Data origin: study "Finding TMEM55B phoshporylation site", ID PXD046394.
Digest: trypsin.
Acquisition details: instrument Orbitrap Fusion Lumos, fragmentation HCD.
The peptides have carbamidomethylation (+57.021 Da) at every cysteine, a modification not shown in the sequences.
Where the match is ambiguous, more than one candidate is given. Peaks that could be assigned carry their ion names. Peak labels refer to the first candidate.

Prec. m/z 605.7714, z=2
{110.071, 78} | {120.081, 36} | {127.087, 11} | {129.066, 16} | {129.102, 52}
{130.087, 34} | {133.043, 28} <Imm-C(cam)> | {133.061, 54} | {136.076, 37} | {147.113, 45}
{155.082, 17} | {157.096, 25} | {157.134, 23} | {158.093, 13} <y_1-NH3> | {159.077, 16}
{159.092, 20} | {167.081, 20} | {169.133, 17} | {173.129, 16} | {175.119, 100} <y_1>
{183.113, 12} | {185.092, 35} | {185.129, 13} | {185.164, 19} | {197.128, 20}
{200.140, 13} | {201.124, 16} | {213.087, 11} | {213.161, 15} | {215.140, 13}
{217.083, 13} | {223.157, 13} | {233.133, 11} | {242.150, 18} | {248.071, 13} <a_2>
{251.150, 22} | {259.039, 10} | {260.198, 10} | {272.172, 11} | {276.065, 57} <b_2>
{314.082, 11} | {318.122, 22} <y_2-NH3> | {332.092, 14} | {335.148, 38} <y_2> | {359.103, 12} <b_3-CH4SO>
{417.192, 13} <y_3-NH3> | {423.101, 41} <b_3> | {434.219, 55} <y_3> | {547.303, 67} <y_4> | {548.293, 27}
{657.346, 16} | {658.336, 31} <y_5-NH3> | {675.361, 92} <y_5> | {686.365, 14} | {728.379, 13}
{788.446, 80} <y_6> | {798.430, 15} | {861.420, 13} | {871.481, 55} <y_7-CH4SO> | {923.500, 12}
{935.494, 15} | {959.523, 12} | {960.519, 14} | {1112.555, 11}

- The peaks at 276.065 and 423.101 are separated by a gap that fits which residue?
  Spacing 147.036 -> methionine (M) with oxidation, residue mass 147.035.

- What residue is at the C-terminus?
  Arginine (R)

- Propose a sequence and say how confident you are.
  DCM[Oxidation]LQIVCR
Confidence in the match: 0.99

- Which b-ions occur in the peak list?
  b2 and b3.

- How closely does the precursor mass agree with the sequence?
  The theoretical value, m/z 605.7725, yields a relative error of -1.8 ppm.